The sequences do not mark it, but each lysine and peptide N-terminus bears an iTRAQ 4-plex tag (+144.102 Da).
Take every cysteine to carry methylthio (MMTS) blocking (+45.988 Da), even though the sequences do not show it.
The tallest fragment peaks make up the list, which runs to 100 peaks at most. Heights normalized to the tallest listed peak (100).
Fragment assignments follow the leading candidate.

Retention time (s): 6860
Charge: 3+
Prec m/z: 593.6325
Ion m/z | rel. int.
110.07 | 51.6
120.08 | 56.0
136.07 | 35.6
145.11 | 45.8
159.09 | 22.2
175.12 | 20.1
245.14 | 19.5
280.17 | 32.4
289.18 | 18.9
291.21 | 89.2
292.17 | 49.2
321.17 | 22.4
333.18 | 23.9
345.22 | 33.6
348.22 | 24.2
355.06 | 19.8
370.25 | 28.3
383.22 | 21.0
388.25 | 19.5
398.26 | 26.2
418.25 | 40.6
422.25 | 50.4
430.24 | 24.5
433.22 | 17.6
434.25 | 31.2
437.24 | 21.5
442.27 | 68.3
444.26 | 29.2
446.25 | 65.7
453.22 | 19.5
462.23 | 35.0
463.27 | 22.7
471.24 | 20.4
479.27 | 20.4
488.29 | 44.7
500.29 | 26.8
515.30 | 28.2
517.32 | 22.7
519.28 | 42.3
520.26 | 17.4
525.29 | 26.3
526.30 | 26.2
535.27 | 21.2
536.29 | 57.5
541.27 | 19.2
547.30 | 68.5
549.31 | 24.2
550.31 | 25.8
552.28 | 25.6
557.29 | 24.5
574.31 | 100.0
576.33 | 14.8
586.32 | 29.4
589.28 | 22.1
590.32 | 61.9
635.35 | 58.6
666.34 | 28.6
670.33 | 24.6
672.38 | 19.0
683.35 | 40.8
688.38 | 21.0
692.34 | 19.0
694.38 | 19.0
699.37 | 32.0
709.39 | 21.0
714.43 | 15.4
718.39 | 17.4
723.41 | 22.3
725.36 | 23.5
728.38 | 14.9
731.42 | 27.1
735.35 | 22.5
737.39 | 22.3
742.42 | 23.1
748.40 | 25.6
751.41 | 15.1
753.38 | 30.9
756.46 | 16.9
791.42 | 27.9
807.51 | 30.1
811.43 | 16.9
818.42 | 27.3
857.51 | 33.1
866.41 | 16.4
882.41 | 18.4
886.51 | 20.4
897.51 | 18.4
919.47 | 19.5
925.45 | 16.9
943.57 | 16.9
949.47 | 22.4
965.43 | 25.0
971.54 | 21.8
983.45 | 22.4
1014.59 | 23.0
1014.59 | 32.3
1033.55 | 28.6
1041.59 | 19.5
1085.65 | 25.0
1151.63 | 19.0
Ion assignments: 291.21 is y1 +K, 699.37 is y4 +FNM[Oxidation], 446.25 is b3 +MGI, 574.31 is b4 +Q, 737.39 is b5 +Y, 866.41 is b6 +E, 488.29 is y3-CH4SO, 535.27 is y3-NH3, 557.29 is b4-NH3, 949.47 is b7-H2O, 709.39 is a5, 120.08 is imm(F), 136.07 is imm(Y), 145.11 is intact tag
Sequence: MGIQYETLFNM[Oxidation]K
Conf.: very likely, 85%
Runners-up: M[Oxidation]GIQYETLFNMK [long shot, 10%]
Modifications: oxidation on M11 | Chemical formula: C74[13C]6H127N17[15N]2O22S2 | Theoretical neutral mass: 1777.8986 Da | Intensity explained: 20% | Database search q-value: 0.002 | Source protein: NAD(P)/FAD-dependent oxidoreductase (DN052_09350, A0A2W1K2S0) | Protein's organism: Acidithiobacillus ferrooxidans

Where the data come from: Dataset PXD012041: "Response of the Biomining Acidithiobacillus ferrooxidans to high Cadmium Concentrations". Biological source: Acidithiobacillus ferrooxidans ATCC 53993. Cleaved with trypsin. Acquisition was done on TripleTOF 5600.